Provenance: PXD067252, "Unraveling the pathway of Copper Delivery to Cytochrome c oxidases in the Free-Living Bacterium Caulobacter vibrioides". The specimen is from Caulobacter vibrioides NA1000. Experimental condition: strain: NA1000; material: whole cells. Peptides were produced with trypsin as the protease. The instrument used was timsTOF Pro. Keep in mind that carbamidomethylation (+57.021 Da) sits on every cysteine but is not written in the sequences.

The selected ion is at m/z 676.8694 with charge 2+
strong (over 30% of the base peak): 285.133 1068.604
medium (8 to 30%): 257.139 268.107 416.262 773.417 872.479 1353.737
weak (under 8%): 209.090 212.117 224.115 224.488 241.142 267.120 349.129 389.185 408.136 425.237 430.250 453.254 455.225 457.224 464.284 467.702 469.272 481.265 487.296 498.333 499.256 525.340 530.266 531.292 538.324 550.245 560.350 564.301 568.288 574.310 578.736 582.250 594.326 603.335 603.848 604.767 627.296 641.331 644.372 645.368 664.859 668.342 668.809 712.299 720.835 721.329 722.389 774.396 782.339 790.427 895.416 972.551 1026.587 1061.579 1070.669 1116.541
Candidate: FHPVVEIDGIAR - high, 99%
Mods: none
Formula: C62H97N17O17
Mass error: -0.4 ppm
Share of listed intensity explained: 61%
Cleavages seen: 7 of 11
Measured neutral mass: 1351.724 Da
Fragment annotation:
257.139 → a2
267.120 → b2-H2O
285.133 → b2
416.262 → y4
425.237 → int(PVVE)
531.292 → y5
538.324 → int(PVVEI)
594.326 → y11-H2O++
603.335 → y11++
644.372 → y6
773.417 → y7
872.479 → y8
1068.604 → y10